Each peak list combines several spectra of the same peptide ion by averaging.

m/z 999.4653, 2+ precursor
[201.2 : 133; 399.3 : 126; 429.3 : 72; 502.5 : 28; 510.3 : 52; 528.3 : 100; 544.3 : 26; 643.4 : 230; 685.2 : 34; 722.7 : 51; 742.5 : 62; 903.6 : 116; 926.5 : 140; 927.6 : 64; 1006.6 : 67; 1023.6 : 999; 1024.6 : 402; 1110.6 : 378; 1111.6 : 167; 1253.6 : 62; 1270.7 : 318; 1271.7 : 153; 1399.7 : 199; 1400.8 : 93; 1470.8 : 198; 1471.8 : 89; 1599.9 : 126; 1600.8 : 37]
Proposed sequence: DLAVEAEC[+57.0215]SPPSVNQEPR (confident)
Modifications: carbamidomethylation on C8
Calculated mass: 1996.9160 Da
Residues whose order the peaks leave open: D1-V4, P11-S12, N14-R18
Interpreted peaks:
[201.2 : 133 = a2; 399.3 : 126 = b4; 429.3 : 72 = unassigned; 502.5 : 28 = unassigned; 510.3 : 52 = b5-H2O; 528.3 : 100 = b5; 544.3 : 26 = unassigned; 643.4 : 230 = y5; 685.2 : 34 = unassigned; 722.7 : 51 = unassigned; 742.5 : 62 = y6; 903.6 : 116 = unassigned; 926.5 : 140 = y8; 927.6 : 64 = y8 13C; 1006.6 : 67 = y9-NH3; 1023.6 : 999 = y9; 1024.6 : 402 = y9 13C; 1110.6 : 378 = y10; 1111.6 : 167 = y10 13C; 1253.6 : 62 = y11-NH3; 1270.7 : 318 = y11; 1271.7 : 153 = y11 13C; 1399.7 : 199 = y12; 1400.8 : 93 = y12 13C; 1470.8 : 198 = y13; 1471.8 : 89 = y13 13C; 1599.9 : 126 = y14; 1600.8 : 37 = y14 13C]

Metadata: Sample origin: Zea mays. The fragments were produced by HCD. Fragment tolerance: 0.5 m/z.